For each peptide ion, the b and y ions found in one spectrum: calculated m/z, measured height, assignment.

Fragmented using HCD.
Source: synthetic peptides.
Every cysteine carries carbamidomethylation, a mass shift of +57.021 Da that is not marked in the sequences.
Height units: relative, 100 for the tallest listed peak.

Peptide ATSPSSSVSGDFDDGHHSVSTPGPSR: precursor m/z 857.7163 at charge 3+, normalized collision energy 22
173.092 7 b2
512.762 7 y10^2+
513.278 7 y5
531.241 4 b6
609.802 15 y12^2+
618.273 4 b7
667.316 11 y13^2+
701.358 7 y7
717.341 15 b8
798.363 11 y15^2+
804.373 7 b9
855.877 7 y16^2+
884.388 41 y17^2+
887.458 7 y9
927.904 100 y18^2+
977.438 33 y19^2+
1020.954 41 y20^2+
1024.517 7 y10
1064.470 22 y21^2+
1107.986 26 y22^2+
1156.512 63 y23^2+
1200.028 19 y24^2+

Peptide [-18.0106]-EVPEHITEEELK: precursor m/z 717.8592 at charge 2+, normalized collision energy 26
147.113 19 y1
211.108 1 b2
260.197 27 y2
308.160 3 b3
389.239 5 y3
499.761 28 y8^2+
518.282 6 y4
564.283 2 y9^2+
574.262 24 b5
612.809 100 y10^2+
647.325 5 y5
687.346 17 b6
748.372 31 y6
788.394 4 b7
861.456 17 y7
917.436 5 b8
998.515 8 y8
1046.479 7 b9
1127.558 3 y9
1175.521 20 b10
1224.611 2 y10
1288.606 8 b11

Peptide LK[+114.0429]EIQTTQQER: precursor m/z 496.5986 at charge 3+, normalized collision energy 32
175.119 18 y1
243.140 5 b3^2+
280.643 2 y4^2+
299.682 2 b4^2+
304.162 14 y2
331.167 6 y5^2+
356.229 14 b2
363.711 3 b5^2+
381.691 1 y6^2+
432.220 53 y3
485.272 44 b3
560.279 100 y4
598.356 39 b4
661.326 68 y5
762.374 71 y6
827.462 4 b6
890.433 4 y7
1003.517 1 y8